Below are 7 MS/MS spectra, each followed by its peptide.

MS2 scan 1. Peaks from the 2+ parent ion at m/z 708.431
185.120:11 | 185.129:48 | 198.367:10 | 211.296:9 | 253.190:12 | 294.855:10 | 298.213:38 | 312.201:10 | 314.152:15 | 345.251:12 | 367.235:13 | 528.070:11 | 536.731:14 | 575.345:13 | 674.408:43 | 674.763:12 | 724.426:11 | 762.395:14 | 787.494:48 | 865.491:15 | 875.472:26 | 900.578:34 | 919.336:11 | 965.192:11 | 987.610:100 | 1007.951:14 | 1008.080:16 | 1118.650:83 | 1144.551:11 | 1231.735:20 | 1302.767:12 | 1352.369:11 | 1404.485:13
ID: LAIMSLIVETVVK
Confidence: confident
Alternatives: n/a
Explained peaks:
185.120:11 unassigned | 185.129:48 b2+ | 198.367:10 unassigned | 211.296:9 unassigned | 253.190:12 unassigned | 294.855:10 unassigned | 298.213:38 b3+ | 312.201:10 unassigned | 314.152:15 unassigned | 345.251:12 y3+ | 367.235:13 unassigned | 528.070:11 unassigned | 536.731:14 unassigned | 575.345:13 y5+ | 674.408:43 y6+ | 674.763:12 unassigned | 724.426:11 unassigned | 762.395:14 unassigned | 787.494:48 y7+ | 865.491:15 unassigned | 875.472:26 unassigned | 900.578:34 y8+ | 919.336:11 unassigned | 965.192:11 unassigned | 987.610:100 y9+ | 1007.951:14 unassigned | 1008.080:16 unassigned | 1118.650:83 y10+ | 1144.551:11 unassigned | 1231.735:20 y11+ | 1302.767:12 y12+ | 1352.369:11 unassigned | 1404.485:13 unassigned

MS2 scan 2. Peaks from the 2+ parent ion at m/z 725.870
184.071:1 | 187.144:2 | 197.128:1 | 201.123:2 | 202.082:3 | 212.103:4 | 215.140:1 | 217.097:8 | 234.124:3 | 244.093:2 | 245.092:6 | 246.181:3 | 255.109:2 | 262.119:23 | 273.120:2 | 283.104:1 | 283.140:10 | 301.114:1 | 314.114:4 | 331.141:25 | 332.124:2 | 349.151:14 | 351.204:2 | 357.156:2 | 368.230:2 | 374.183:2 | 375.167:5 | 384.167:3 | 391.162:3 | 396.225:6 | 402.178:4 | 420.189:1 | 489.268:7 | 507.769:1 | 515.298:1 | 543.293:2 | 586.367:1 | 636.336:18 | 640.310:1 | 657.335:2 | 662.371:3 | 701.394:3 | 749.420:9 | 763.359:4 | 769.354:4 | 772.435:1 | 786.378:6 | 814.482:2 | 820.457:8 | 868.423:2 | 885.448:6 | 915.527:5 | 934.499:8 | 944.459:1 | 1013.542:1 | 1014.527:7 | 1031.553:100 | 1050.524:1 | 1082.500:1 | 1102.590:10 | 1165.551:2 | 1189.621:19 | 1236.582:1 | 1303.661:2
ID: FNSAPNAIFNEVK
Confidence: confident
Alternatives: n/a
Explained peaks:
184.071:1 int. NS-H2O | 187.144:2 unassigned | 197.128:1 unassigned | 201.123:2 unassigned | 202.082:3 int. NS | 212.103:4 int. PN | 215.140:1 unassigned | 217.097:8 unassigned | 234.124:3 a2+ | 244.093:2 int. NE | 245.092:6 b2-NH3+ | 246.181:3 y2+ | 255.109:2 int. NSA-H2O | 262.119:23 b2+ | 273.120:2 int. NSA | 283.104:1 unassigned | 283.140:10 int. APN | 301.114:1 unassigned | 314.114:4 unassigned | 331.141:25 b3-H2O+ | 332.124:2 b3-NH3+ | 349.151:14 b3+ | 351.204:2 unassigned | 357.156:2 unassigned | 368.230:2 unassigned | 374.183:2 unassigned | 375.167:5 unassigned | 384.167:3 unassigned | 391.162:3 int. FNE | 396.225:6 int. PNAI | 402.178:4 b4-H2O+ | 420.189:1 b4+ | 489.268:7 y4+ | 507.769:1 y9-NH3++ | 515.298:1 unassigned | 543.293:2 int. PNAIF | 586.367:1 unassigned | 636.336:18 y5+ | 640.310:1 unassigned | 657.335:2 int. PNAIFN | 662.371:3 unassigned | 701.394:3 unassigned | 749.420:9 y6+ | 763.359:4 unassigned | 769.354:4 unassigned | 772.435:1 unassigned | 786.378:6 unassigned | 814.482:2 unassigned | 820.457:8 y7+ | 868.423:2 unassigned | 885.448:6 unassigned | 915.527:5 unassigned | 934.499:8 y8+ | 944.459:1 b9-H2O+ | 1013.542:1 y9-H2O+ | 1014.527:7 y9-NH3+ | 1031.553:100 y9+ | 1050.524:1 unassigned | 1082.500:1 unassigned | 1102.590:10 y10+ | 1165.551:2 unassigned | 1189.621:19 y11+ | 1236.582:1 unassigned | 1303.661:2 y12+

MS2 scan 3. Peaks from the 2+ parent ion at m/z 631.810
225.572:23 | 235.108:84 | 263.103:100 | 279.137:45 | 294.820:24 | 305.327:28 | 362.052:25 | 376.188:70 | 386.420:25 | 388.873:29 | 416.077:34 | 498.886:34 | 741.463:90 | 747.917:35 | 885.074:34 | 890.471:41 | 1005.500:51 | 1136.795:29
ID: DFLLFYNAIM[Oxidation]
Confidence: probable
Alternatives: n/a
Explained peaks:
225.572:23 unassigned | 235.108:84 a2+ | 263.103:100 b2+ | 279.137:45 y2+ | 294.820:24 unassigned | 305.327:28 unassigned | 362.052:25 unassigned | 376.188:70 b3+ | 386.420:25 unassigned | 388.873:29 unassigned | 416.077:34 unassigned | 498.886:34 unassigned | 741.463:90 unassigned | 747.917:35 unassigned | 885.074:34 unassigned | 890.471:41 unassigned | 1005.500:51 unassigned | 1136.795:29 unassigned

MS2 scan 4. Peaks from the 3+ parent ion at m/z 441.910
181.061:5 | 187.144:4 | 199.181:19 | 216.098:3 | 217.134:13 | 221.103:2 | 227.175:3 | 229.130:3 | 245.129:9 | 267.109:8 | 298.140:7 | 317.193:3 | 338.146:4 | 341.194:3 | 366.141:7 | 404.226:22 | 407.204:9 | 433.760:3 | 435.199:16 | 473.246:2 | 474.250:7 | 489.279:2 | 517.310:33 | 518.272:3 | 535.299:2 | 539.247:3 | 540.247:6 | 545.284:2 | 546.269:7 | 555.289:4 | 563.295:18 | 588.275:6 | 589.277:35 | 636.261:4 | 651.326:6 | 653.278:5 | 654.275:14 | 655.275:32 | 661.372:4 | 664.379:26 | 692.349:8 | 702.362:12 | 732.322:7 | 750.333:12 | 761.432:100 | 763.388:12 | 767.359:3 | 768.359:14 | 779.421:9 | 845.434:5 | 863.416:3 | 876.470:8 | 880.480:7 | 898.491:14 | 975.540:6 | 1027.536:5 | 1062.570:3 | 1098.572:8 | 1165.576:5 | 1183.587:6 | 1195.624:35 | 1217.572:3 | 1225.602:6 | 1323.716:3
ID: KPAEHPFISAAR
Confidence: confident
Alternatives: n/a
Explained peaks:
181.061:5 unassigned | 187.144:4 unassigned | 199.181:19 unassigned | 216.098:3 unassigned | 217.134:13 int. PF-CO | 221.103:2 unassigned | 227.175:3 unassigned | 229.130:3 y2-NH3+ | 245.129:9 int. PF | 267.109:8 int. EH | 298.140:7 int. PAE | 317.193:3 y3+ | 338.146:4 int. AEH | 341.194:3 unassigned | 366.141:7 unassigned | 404.226:22 y4+ | 407.204:9 unassigned | 433.760:3 unassigned | 435.199:16 int. PAEH | 473.246:2 unassigned | 474.250:7 unassigned | 489.279:2 unassigned | 517.310:33 y5+ | 518.272:3 unassigned | 535.299:2 a5+ | 539.247:3 unassigned | 540.247:6 unassigned | 545.284:2 b5-H2O+ | 546.269:7 b5-NH3+ | 555.289:4 unassigned | 563.295:18 b5+ | 588.275:6 unassigned | 589.277:35 unassigned | 636.261:4 unassigned | 651.326:6 unassigned | 653.278:5 unassigned | 654.275:14 unassigned | 655.275:32 unassigned | 661.372:4 unassigned | 664.379:26 y6+ | 692.349:8 unassigned | 702.362:12 unassigned | 732.322:7 unassigned | 750.333:12 unassigned | 761.432:100 y7+ | 763.388:12 unassigned | 767.359:3 unassigned | 768.359:14 unassigned | 779.421:9 unassigned | 845.434:5 unassigned | 863.416:3 unassigned | 876.470:8 unassigned | 880.480:7 y8-H2O+ | 898.491:14 y8+ | 975.540:6 unassigned | 1027.536:5 y9+ | 1062.570:3 unassigned | 1098.572:8 y10+ | 1165.576:5 unassigned | 1183.587:6 unassigned | 1195.624:35 y11+ | 1217.572:3 unassigned | 1225.602:6 unassigned | 1323.716:3 precursor+

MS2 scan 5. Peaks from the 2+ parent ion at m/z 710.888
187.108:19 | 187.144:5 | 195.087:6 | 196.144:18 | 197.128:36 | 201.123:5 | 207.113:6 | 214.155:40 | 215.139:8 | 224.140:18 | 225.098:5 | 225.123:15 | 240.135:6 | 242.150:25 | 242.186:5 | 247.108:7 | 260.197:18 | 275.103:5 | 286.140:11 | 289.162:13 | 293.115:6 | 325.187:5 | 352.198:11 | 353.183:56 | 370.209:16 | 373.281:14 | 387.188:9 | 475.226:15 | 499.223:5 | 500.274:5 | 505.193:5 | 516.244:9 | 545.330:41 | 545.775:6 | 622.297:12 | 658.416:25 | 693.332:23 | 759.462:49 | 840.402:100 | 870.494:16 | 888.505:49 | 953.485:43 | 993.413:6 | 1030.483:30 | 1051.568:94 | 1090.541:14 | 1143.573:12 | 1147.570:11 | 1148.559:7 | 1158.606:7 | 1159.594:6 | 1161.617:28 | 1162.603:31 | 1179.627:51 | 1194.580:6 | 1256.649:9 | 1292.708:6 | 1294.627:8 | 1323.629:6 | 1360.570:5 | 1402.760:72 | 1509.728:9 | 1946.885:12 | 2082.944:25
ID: QLQYETLGDILK
Confidence: confident
Alternatives: n/a
Explained peaks:
187.108:19 unassigned | 187.144:5 int. TL-CO | 195.087:6 unassigned | 196.144:18 unassigned | 197.128:36 int. TL-H2O | 201.123:5 unassigned | 207.113:6 unassigned | 214.155:40 a2+ | 215.139:8 int. TL | 224.140:18 b2-H2O+ | 225.098:5 unassigned | 225.123:15 b2-NH3+ | 240.135:6 unassigned | 242.150:25 b2+ | 242.186:5 y2-H2O+ | 247.108:7 unassigned | 260.197:18 y2+ | 275.103:5 int. YE-H2O | 286.140:11 int. LGD | 289.162:13 unassigned | 293.115:6 int. YE | 325.187:5 unassigned | 352.198:11 b3-H2O+ | 353.183:56 b3-NH3+ | 370.209:16 b3+ | 373.281:14 y3+ | 387.188:9 int. TLGD | 475.226:15 unassigned | 499.223:5 unassigned | 500.274:5 unassigned | 505.193:5 unassigned | 516.244:9 b4-NH3+ | 545.330:41 y5+ | 545.775:6 unassigned | 622.297:12 unassigned | 658.416:25 y6+ | 693.332:23 unassigned | 759.462:49 y7+ | 840.402:100 unassigned | 870.494:16 y8-H2O+ | 888.505:49 y8+ | 953.485:43 unassigned | 993.413:6 unassigned | 1030.483:30 b9-H2O+ | 1051.568:94 y9+ | 1090.541:14 unassigned | 1143.573:12 b10-H2O+ | 1147.570:11 unassigned | 1148.559:7 unassigned | 1158.606:7 unassigned | 1159.594:6 unassigned | 1161.617:28 y10-H2O+ | 1162.603:31 y10-NH3+ | 1179.627:51 y10+ | 1194.580:6 unassigned | 1256.649:9 b11-H2O+ | 1292.708:6 y11+ | 1294.627:8 unassigned | 1323.629:6 unassigned | 1360.570:5 unassigned | 1402.760:72 unassigned | 1509.728:9 unassigned | 1946.885:12 unassigned | 2082.944:25 unassigned

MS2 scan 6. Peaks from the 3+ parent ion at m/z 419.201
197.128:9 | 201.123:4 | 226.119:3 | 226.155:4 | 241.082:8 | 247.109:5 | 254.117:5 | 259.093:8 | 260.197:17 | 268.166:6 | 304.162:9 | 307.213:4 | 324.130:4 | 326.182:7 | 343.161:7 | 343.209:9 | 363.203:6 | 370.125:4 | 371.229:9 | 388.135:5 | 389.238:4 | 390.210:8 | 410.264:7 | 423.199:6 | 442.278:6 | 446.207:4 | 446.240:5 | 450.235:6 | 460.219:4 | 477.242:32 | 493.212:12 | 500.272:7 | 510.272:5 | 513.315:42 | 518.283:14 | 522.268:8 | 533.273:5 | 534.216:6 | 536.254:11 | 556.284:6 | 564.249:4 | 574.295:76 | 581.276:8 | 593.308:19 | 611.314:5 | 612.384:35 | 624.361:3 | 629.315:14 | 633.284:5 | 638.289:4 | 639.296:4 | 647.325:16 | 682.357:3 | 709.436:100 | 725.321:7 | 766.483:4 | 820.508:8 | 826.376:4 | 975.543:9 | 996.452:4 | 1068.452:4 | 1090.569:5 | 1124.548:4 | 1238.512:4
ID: MKDAYEEEIK
Confidence: probable
Alternatives: n/a
Explained peaks:
197.128:9 unassigned | 201.123:4 unassigned | 226.119:3 unassigned | 226.155:4 unassigned | 241.082:8 unassigned | 247.109:5 unassigned | 254.117:5 unassigned | 259.093:8 unassigned | 260.197:17 y2+ | 268.166:6 unassigned | 304.162:9 unassigned | 307.213:4 unassigned | 324.130:4 unassigned | 326.182:7 unassigned | 343.161:7 unassigned | 343.209:9 unassigned | 363.203:6 unassigned | 370.125:4 unassigned | 371.229:9 y3-H2O+ | 388.135:5 unassigned | 389.238:4 y3+ | 390.210:8 unassigned | 410.264:7 unassigned | 423.199:6 unassigned | 442.278:6 unassigned | 446.207:4 b4+ | 446.240:5 unassigned | 450.235:6 unassigned | 460.219:4 unassigned | 477.242:32 unassigned | 493.212:12 unassigned | 500.272:7 y4-H2O+ | 510.272:5 unassigned | 513.315:42 unassigned | 518.283:14 y4+ | 522.268:8 unassigned | 533.273:5 unassigned | 534.216:6 unassigned | 536.254:11 unassigned | 556.284:6 unassigned | 564.249:4 unassigned | 574.295:76 unassigned | 581.276:8 unassigned | 593.308:19 unassigned | 611.314:5 unassigned | 612.384:35 unassigned | 624.361:3 unassigned | 629.315:14 y5-H2O+ | 633.284:5 unassigned | 638.289:4 unassigned | 639.296:4 unassigned | 647.325:16 y5+ | 682.357:3 unassigned | 709.436:100 unassigned | 725.321:7 unassigned | 766.483:4 unassigned | 820.508:8 unassigned | 826.376:4 unassigned | 975.543:9 unassigned | 996.452:4 y8+ | 1068.452:4 unassigned | 1090.569:5 unassigned | 1124.548:4 y9+ | 1238.512:4 unassigned

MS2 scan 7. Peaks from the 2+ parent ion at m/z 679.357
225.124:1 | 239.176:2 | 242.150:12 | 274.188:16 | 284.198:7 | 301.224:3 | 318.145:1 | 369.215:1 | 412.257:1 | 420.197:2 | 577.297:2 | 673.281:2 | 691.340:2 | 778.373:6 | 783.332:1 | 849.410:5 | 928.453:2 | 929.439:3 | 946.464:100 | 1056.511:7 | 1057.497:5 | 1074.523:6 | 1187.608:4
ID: AVLQPASNSTDVR
Confidence: confident
Alternatives: n/a
Explained peaks:
225.124:1 unassigned | 239.176:2 unassigned | 242.150:12 int. LQ | 274.188:16 y2+ | 284.198:7 b3+ | 301.224:3 unassigned | 318.145:1 unassigned | 369.215:1 unassigned | 412.257:1 b4+ | 420.197:2 unassigned | 577.297:2 y5+ | 673.281:2 unassigned | 691.340:2 y6+ | 778.373:6 y7+ | 783.332:1 unassigned | 849.410:5 y8+ | 928.453:2 y9-H2O+ | 929.439:3 y9-NH3+ | 946.464:100 y9+ | 1056.511:7 y10-H2O+ | 1057.497:5 y10-NH3+ | 1074.523:6 y10+ | 1187.608:4 y11+

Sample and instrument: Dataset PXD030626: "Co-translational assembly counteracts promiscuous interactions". Origin (species): Saccharomyces cerevisiae. Enzyme used for proteolysis: trypsin. Instrument for these spectra: Orbitrap Fusion Lumos. The software merged each recognised isotope cluster into one peak at charge 1.